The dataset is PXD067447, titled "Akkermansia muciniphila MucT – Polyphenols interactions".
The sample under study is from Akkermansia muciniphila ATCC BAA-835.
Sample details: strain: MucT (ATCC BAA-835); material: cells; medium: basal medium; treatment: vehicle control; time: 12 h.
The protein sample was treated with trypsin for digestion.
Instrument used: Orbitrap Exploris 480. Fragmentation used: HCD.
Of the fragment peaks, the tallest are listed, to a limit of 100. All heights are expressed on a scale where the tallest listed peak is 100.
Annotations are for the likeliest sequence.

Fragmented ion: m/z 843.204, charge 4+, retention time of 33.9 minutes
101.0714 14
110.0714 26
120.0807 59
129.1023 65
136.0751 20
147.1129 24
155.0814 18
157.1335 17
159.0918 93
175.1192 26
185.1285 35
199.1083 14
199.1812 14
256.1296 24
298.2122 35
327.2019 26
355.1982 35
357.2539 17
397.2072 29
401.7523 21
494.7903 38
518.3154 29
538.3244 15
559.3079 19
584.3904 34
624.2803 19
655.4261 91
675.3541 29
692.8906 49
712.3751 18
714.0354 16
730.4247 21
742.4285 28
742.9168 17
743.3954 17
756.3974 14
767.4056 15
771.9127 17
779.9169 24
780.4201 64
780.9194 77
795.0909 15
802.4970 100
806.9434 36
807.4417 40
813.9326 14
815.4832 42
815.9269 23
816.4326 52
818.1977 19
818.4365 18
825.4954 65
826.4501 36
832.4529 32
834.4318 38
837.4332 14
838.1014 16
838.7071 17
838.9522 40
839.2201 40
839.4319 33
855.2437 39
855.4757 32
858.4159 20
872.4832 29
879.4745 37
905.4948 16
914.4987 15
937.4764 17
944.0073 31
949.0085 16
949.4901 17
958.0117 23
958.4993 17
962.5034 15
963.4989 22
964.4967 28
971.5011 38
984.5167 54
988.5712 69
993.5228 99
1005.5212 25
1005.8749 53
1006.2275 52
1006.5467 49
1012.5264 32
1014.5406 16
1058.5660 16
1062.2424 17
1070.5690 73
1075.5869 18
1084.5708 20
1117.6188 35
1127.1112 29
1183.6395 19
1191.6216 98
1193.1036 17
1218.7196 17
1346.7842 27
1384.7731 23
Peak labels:
m/z 147.11: y1
m/z 357.25: y3
m/z 584.39: y5
m/z 655.43: y6
m/z 802.50: y7
m/z 401.75: y7++
m/z 988.57: y8
m/z 494.79: y8++
m/z 1117.62: y9
m/z 559.31: y9++
m/z 1384.77: y12
m/z 692.89: y12++
m/z 771.91: y14++
m/z 879.47: y17++
m/z 944.01: y18++
m/z 1012.53: y19++
m/z 675.35: y19+++
m/z 826.45: y23+++
m/z 855.48: y24+++
m/z 1005.87: y28+++
m/z 199.11: b2
m/z 256.13: b3
m/z 355.20: b4
m/z 1218.72: b12
m/z 1346.78: b13
m/z 742.43: b14++
m/z 806.94: b15++
m/z 914.50: b18++
m/z 958.01: b19++
m/z 993.52: b20++
m/z 1070.57: b22++
m/z 714.04: b22+++
m/z 1127.11: b23++
m/z 1191.62: b24++
m/z 129.10: y1-H2O
m/z 813.93: y15-NH3++
m/z 905.49: b18-H2O++
m/z 949.01: b19-H2O++
m/z 949.49: b19-NH3++
m/z 984.52: b20-H2O++
m/z 327.20: a4
m/z 838.71: precursor-H2O++++
m/z 838.95: precursor-NH3++++
m/z 155.08: internal PG
m/z 397.21: internal PGLE
m/z 101.07: immonium Q
m/z 110.07: immonium H
m/z 120.08: immonium F
m/z 159.09: immonium W
m/z 807.44: b15++ iso1
Candidate: TPGVPTRPSVLLQHEGGTSAPGLEWFAARPLK
Certainty: very likely, 90%
Molecular formula: C153H241N43O43; Calculated monoisotopic mass: 3368.7993 Da; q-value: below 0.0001; Source protein: Carbohydrate-selective porin OprB (Amuc_2127, B2UPQ8); Protein positions: 71-102; Stretches of unproven order: T1-P2, P5-P8, V10-L12, G16-T18, P21-G22, A28-R29, P30-L31